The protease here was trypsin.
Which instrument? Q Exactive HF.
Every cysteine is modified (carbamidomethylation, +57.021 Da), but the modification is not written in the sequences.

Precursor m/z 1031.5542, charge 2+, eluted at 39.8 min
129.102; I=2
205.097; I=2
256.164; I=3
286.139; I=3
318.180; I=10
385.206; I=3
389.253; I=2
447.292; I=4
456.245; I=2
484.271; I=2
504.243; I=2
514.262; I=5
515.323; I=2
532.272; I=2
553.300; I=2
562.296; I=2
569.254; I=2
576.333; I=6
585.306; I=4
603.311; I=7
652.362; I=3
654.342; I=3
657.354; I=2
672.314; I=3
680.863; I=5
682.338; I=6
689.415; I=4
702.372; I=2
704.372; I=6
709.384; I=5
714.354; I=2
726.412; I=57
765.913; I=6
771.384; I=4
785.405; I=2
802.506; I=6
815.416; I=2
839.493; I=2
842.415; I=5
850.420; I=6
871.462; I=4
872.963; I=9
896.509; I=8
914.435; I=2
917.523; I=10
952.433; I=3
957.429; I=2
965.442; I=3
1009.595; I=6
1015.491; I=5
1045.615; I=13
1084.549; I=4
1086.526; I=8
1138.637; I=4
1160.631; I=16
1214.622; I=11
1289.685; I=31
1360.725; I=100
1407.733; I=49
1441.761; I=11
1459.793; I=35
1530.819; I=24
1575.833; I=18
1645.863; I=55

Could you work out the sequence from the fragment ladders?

The 2+ precursor ion, m/z 1031.5542, has neutral mass 2061.094 Da.

y ladder, read from the C-terminal end, beginning with water plus a proton (19.018):
y? 447.292: +428.274 = a gap of unknown composition
y? 576.333: +129.041 = E
y? 689.415: +113.082 = L/I
y? 802.506: +113.091 = L/I
y? 917.523: +115.017 = D
y? 1045.615: +128.092 = K
y? 1160.631: +115.016 = D
y? 1289.685: +129.054 = E
y? 1360.725: +71.040 = A
y? 1459.793: +99.068 = V
y? 1530.819: +71.026 = A
y? 1645.863: +115.044 = D
From the last y ion to the whole peptide (MH+): 416.24 = a gap of unknown composition

b series, read from the N-terminus, starting from a proton (1.007):
b2 205.097: +204.090 = a gap that may be F + G (this step gives no order)
b3 318.180: +113.083 = L/I
b5 532.272: +214.092 = a gap that may be D + V (this step gives no order)
b6 603.311: +71.039 = A
b7 702.372: +99.061 = V

The complement of y 1645.863 lies 99.07 from b 318.180: V

So far the sequence reads <gap 204.090>LVDAVAEDKDLLE<gap 428.274>, with masses in place of the unread parts. L = Leu or Ile.

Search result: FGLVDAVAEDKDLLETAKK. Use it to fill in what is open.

FG accounts for the 204.090 gap (calc. 204.090).
TAKK accounts for the 428.274 gap (calc. 428.275).
The whole peptide comes to 2061.099 Da, against 2061.094 measured.

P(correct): 0.99
Assigned peaks:
129.102,y1-18
205.097,b2
286.139,internal VDA
318.180,b3
385.206,internal GLVD
447.292,y4
514.262,b5-18
532.272,b5
576.333,y5
585.306,b6-18
603.311,b6
680.863,y12^2
689.415,y6
702.372,b7
765.913,y14^2
802.506,y7
850.420,b16-17^2
872.963,y16^2
917.523,y8
1045.615,y9
1160.631,y10
1289.685,y11
1360.725,y12
1441.761,y13-18
1459.793,y13
1530.819,y14
1645.863,y15